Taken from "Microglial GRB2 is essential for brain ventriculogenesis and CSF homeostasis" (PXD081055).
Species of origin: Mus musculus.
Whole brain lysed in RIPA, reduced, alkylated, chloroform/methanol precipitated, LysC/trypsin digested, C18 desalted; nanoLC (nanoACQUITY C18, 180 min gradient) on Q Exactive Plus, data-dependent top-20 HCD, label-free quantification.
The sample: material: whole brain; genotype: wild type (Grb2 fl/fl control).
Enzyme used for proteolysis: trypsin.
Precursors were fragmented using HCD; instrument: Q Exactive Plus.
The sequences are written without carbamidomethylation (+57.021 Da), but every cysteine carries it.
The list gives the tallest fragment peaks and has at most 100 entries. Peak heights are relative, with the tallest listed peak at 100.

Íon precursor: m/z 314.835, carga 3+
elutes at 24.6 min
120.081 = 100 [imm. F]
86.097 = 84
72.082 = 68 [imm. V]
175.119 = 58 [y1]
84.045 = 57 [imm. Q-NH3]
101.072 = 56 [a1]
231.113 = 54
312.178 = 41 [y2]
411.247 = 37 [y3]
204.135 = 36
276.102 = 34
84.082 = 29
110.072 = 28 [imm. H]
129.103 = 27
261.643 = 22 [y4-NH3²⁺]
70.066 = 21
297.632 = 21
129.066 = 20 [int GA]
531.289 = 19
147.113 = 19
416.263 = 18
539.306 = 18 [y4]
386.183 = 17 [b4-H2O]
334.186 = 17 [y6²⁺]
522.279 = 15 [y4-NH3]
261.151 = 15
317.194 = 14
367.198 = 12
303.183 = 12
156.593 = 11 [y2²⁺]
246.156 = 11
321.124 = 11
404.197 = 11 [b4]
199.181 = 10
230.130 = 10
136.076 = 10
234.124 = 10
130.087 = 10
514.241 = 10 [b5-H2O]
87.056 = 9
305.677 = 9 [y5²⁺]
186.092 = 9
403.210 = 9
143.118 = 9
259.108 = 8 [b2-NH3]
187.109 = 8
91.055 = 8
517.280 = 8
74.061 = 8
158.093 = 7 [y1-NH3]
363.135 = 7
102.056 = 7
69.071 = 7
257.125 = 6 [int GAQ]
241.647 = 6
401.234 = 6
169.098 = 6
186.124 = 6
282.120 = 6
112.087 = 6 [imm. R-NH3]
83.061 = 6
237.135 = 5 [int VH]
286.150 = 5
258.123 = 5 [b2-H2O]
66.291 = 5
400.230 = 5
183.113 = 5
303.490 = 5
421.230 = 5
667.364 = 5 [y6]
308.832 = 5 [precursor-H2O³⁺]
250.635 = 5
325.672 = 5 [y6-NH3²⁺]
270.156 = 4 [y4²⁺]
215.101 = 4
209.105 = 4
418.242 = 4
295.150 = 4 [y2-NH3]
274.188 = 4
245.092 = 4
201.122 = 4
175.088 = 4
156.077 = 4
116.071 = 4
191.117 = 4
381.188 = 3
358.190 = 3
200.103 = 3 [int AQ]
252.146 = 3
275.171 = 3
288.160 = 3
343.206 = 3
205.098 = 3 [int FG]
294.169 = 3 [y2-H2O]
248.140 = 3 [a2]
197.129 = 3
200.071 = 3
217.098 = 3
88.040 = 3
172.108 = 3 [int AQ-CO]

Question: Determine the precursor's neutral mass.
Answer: From (m/z − 1.00728) × 3 we get 941.483 Da.

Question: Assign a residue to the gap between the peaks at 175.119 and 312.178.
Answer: The spacing comes out at 137.059. That corresponds to histidine (H), residue mass 137.059.

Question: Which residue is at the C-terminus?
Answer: The residue is arginine (R).

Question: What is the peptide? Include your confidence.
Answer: QFGAQVHR (almost certain)

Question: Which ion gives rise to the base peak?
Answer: The peak at m/z 120.081 is assigned to imm. F, which represents the immonium ion of phenylalanine.